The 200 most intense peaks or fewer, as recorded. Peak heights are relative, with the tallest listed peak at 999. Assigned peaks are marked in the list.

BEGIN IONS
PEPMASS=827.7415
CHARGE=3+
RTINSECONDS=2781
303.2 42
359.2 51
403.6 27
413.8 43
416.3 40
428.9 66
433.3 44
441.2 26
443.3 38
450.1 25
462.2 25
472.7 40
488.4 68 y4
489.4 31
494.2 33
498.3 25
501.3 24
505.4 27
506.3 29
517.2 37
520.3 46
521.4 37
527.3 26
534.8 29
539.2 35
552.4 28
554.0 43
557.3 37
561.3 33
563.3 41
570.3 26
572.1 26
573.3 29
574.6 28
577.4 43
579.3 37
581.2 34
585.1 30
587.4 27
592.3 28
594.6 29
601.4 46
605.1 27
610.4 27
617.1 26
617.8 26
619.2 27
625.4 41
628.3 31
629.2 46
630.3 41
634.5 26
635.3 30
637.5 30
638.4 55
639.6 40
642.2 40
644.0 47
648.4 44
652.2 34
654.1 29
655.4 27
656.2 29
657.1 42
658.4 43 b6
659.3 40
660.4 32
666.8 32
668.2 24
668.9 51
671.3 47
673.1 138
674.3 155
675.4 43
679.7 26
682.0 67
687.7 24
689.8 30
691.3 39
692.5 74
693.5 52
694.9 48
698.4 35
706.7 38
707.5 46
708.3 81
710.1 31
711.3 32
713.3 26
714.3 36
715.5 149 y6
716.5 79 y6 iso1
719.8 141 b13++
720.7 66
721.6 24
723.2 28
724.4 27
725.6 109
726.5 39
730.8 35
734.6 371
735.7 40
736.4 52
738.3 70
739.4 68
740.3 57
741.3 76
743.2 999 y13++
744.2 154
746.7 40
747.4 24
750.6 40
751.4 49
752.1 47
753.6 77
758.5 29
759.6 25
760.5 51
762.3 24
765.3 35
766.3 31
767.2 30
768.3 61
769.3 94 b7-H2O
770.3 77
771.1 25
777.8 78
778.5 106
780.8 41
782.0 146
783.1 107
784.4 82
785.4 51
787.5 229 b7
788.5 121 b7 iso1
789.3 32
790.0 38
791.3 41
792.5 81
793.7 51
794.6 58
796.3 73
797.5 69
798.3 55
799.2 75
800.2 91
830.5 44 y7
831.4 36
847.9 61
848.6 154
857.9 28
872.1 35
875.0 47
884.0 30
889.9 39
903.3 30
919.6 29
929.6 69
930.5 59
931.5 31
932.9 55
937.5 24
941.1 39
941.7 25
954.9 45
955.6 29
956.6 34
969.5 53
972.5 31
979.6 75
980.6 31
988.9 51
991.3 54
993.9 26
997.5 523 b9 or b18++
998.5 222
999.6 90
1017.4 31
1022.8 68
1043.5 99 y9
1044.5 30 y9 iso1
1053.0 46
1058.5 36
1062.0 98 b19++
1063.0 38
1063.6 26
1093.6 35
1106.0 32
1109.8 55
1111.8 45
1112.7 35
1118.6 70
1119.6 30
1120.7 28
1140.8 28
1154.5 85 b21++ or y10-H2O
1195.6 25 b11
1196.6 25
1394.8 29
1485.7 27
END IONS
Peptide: KVDEEGEPLPTNENVDNLELAR
Match confidence: very strong
PTMs: none; Calculated monoisotopic mass: 2480.2031 Da; From protein: ATP-dependent zinc metallopeptidase (TCDM_02357, V5DN25); Position in protein: 124-145

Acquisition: The sample was obtained from Trypanosoma cruzi Dm28c. Sample details: strain: Dm28c; genotype: wild type. Digestion: trypsin. Data were collected on LTQ Orbitrap XL ETD. Low-resolution MS/MS; allow 0.5 m/z on fragment masses.